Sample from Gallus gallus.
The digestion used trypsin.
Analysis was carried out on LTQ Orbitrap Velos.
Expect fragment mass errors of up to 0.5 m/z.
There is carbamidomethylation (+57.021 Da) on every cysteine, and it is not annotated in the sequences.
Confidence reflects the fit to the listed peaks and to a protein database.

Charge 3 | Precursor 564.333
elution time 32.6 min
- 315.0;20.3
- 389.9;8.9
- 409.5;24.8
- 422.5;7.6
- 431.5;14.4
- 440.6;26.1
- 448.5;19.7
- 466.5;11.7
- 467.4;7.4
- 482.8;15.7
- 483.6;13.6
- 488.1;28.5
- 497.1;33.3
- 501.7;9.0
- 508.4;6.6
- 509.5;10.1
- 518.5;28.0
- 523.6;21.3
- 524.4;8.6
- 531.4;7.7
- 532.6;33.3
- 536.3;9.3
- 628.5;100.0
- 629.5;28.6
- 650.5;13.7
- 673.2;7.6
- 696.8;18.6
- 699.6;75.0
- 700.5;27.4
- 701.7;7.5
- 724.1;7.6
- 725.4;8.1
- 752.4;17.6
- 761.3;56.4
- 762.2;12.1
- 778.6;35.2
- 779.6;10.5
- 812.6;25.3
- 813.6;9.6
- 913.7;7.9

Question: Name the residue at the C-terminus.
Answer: Lysine [K].

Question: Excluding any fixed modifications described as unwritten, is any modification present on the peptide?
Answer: Nope.

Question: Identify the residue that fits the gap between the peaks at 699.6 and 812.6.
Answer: A gap of 113.0 fits leucine or isoleucine (L/I), residue mass 113.1.

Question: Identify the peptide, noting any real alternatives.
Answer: AVEHVNKTIAPALISK (confidence 99%)

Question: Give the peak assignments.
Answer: 531.4: y5, 628.5: y6, 315.0: y6++, 699.6: y7, 812.6: y8, 913.7: y9, 696.8: y13++, 761.3: y14++, 536.3: b5, 650.5: b6, 778.6: b7, 389.9: b7++, 440.6: b8++, 497.1: b9++, 532.6: b10++, 673.2: b13++, 431.5: b8-H2O++, 488.1: b9-H2O++, 523.6: b10-H2O++, 508.4: a5, 629.5: y6 iso1, 700.5: y7 iso1, 779.6: b7 iso1, 813.6: y8 iso1